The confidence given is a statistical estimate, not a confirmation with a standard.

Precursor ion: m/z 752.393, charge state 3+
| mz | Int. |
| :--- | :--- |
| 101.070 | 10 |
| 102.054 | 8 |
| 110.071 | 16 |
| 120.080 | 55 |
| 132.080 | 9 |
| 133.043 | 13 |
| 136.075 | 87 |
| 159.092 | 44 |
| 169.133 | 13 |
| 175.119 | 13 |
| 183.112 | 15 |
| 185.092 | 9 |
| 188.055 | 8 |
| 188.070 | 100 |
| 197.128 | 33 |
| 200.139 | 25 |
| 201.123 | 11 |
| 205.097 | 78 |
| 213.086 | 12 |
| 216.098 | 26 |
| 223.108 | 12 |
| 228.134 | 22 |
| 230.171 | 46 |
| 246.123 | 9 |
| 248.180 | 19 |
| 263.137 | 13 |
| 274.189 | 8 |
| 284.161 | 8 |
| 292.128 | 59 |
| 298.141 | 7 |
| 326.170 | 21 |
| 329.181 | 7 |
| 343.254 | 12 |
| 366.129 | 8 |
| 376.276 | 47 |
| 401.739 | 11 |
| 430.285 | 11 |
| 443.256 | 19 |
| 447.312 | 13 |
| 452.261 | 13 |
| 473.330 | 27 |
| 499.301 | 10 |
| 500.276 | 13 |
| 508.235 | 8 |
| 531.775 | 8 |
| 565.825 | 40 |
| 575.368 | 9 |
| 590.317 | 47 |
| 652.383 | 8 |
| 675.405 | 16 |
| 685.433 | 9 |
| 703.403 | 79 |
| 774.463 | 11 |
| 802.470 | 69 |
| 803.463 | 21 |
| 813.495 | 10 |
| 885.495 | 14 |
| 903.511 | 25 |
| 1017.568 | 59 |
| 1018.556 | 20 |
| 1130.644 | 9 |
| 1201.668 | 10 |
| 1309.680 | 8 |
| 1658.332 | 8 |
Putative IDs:
- (tmt)-LSC(cam)LVTNLASYDGLNISW (confident, 99%)
PTMs: a TMT 6/10/11-plex tag on the N-terminus and carbamidomethylation on C3 | Elemental formula: C98[13C]4H160N23[15N]O31S | Theoretical neutral mass: 2254.1507 Da | Share of listed intensity explained: 53% | Backbone bonds with an ion: 11 of 17 | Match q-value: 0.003 | Precursor neutral mass: 2254.157 Da | Cleavage: one end was not made by the enzyme | Order taken from the database: S10-I16
Peak labels: 136.08 [Imm-Y], 703.40 [b(4)], 205.10 [y(1)], 802.47 [b(5)], 1017.57 [b(7)], 292.13 [y(2)], 590.32 [b(3)], 230.17 [cleaved tag], 159.09 [Imm-W], 216.10 [internal TN], 903.51 [b(6)], 200.14 [internal NL-28], 228.13 [internal NL], 675.41 [a(4)], 183.11 [internal VT-18], 885.50 [b(6)-18], 133.04 [Imm-C(cam)], 343.25 [b(1)], 430.29 [b(2)], 201.12 [internal VT], 1201.67 [b(9)], 1130.64 [b(8)], 366.13 [internal SYD], 329.18 [internal TNL]

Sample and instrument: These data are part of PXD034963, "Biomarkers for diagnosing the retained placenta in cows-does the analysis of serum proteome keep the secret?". The sample was sourced from Bos taurus. The sample: material: serum; time: 12-24 h after calving; mixed groups: retained placenta and physiologic puerperium samples plus pooled internal standard. Peptides were produced with trypsin as the protease. The instrument was Q Exactive.